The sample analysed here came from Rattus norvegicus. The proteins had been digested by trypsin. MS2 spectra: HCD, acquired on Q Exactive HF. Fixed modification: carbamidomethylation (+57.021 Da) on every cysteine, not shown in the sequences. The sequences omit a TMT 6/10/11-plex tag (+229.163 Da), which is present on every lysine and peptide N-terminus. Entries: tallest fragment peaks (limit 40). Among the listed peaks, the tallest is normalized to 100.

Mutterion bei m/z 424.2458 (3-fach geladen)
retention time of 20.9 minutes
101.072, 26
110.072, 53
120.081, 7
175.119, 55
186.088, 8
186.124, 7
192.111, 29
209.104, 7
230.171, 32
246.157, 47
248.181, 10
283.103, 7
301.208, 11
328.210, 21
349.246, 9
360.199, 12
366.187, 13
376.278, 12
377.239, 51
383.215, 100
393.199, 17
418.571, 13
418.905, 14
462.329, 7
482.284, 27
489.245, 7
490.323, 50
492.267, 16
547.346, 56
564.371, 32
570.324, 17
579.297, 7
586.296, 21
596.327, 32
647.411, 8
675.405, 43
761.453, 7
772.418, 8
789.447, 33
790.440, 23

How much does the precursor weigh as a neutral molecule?
That works out to 1269.716 Da: (m/z − 1.00728) × 3.

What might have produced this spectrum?
FLGQNVHAR (near certain, 99%)

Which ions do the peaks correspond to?
- 175.119: y1
- 246.157: y2
- 383.215: y3
- 192.111: y3^2
- 482.284: y4
- 596.327: y5
- 377.239: b1
- 490.323: b2
- 547.346: b3
- 675.405: b4
- 789.447: b5
- 366.187: y3-NH3
- 579.297: y5-NH3
- 772.418: b5-NH3
- 349.246: a1
- 462.329: a2
- 647.411: a4
- 761.453: a5
- 418.571: parent-NH3^3
- 186.088: internal-GQ
- 209.104: internal-HA
- 101.072: Imm-Q
- 110.072: Imm-H
- 120.081: Imm-F
- 230.171: tag ion
- 418.905: parent-NH3^3 iso1

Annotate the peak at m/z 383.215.
You are looking at y3 at m/z 383.215, which corresponds to the last 3 residues (HAR), charge 1+.

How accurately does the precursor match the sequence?
The deviation from the calculated m/z of 424.2454 is +0.8 ppm.

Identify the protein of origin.
Inositol polyphosphate-4-phosphatase type I A (Inpp4a, Q62784), residues 823 to 831.

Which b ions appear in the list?
b1, b2, b3, b4 and b5.